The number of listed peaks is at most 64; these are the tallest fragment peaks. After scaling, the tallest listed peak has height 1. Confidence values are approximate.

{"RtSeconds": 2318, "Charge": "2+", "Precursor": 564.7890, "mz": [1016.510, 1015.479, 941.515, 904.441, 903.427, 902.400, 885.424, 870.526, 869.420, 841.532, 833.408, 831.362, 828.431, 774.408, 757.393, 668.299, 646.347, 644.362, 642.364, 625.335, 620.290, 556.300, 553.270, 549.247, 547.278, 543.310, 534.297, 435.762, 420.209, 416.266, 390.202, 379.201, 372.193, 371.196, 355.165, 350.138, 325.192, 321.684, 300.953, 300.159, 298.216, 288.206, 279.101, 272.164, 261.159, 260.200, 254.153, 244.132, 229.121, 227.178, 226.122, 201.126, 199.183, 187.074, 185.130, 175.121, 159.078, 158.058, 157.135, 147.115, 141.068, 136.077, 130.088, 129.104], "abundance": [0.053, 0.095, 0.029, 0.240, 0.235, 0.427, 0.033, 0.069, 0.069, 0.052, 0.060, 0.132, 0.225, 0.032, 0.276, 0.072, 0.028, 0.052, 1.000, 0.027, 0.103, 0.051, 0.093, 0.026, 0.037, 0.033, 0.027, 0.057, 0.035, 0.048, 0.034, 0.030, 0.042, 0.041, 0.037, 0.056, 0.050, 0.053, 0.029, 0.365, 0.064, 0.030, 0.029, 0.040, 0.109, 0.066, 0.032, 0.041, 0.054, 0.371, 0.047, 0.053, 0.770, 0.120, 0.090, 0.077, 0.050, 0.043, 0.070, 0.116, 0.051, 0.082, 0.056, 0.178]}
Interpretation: ILAYDYENK, 0.99
Chemical formula: C52H77N11O17 | Error: +12.0 ppm | Share of listed intensity explained: 39% | Bonds covered: 8 of 8 | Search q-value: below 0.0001 | From protein: ATP-dependent helicase/nuclease subunit A (addA, A0ABS7V3R5) | Protein positions: 989-997 | Species: Leuconostoc gelidum | Neutral mass: 1127.563 Da | Residues the ladder does not order: none
Matched peaks:
- y1+, 147.115
- y2+, 261.159
- y3+, 390.202
- y4+, 553.270
- y5+, 668.299
- y6+, 831.362
- y7+, 902.400
- y8+, 1015.479
- b2+, 227.178
- b3+, 298.216
- y1-H2O+, 129.104
- y1-NH3+, 130.088
- y2-NH3+, 244.132
- y3-H2O+, 372.193
- a2+, 199.183
- int(AYD), 350.138
- imm. Y, 136.077
Another precursor seems to contribute: ADLADPEQIR (2+), giving y1+ 175.121, b2+ 187.074, y2+ 288.206, b3+ 300.159, b4+ 371.196, y3+ 416.266, y5+ 642.364, y6+ 757.393, y7+ 828.431, y8+ 941.515

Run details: Conditions of this sample: material: bacterial cells; medium: meat simulation medium; time: exponential growth phase. Enzyme: trypsin. Instrument: Q Exactive HF-X, HCD.